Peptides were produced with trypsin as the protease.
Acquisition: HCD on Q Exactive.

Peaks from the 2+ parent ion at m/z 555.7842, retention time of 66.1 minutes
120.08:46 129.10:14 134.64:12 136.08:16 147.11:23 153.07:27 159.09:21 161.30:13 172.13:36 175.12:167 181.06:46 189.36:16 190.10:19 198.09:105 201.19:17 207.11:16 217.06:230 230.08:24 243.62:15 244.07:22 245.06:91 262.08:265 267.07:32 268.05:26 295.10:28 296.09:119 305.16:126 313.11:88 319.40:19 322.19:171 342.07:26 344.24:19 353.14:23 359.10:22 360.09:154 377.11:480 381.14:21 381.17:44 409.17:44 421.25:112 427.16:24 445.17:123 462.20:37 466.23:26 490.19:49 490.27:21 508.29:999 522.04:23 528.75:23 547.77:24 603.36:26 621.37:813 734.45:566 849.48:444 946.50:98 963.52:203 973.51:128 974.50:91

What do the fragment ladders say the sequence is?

The precursor is at m/z 555.7842, its charge is 2+, and its neutral mass is 1109.554 Da.

y ions in order from the C-terminus, measured from water plus a proton (19.018):
y1 175.12: +156.10 = R
y2 322.19: +147.07 = F
y3 421.25: +99.06 = V
y4 508.29: +87.04 = S
y5 621.37: +113.08 = L/I
y6 734.45: +113.08 = L/I
y7 849.48: +115.03 = D
y8 963.52: +114.04 = N
Interval from the last y ion to the full peptide (MH+): 147.04 = M(+15.99)

Stepping through the b ions from the N-terminus, beginning from a proton (1.007):
b2 262.08: +261.07 = possibly M(+15.99) + N
b3 377.11: +115.03 = D
b4 490.19: +113.08 = L/I

Calculated mass 1109.554 Da; matched peptide M[Oxidation]NDLISVFR. These steps cannot tell L from I.

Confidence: 0.99
Ions assigned: 175.12 = y1 | 322.19 = y2 | 421.25 = y3 | 508.29 = y4 | 621.37 = y5 | 734.45 = y6 | 849.48 = y7 | 963.52 = y8 | 262.08 = b2 | 377.11 = b3 | 490.19 = b4 | 305.16 = y2-NH3 | 603.36 = y5-H2O | 946.50 = y8-NH3 | 198.09 = b2-CH4SO | 244.07 = b2-H2O | 245.06 = b2-NH3 | 313.11 = b3-CH4SO | 359.10 = b3-H2O | 360.09 = b3-NH3 | 462.20 = a4 | 230.08 = int. ND | 120.08 = imm F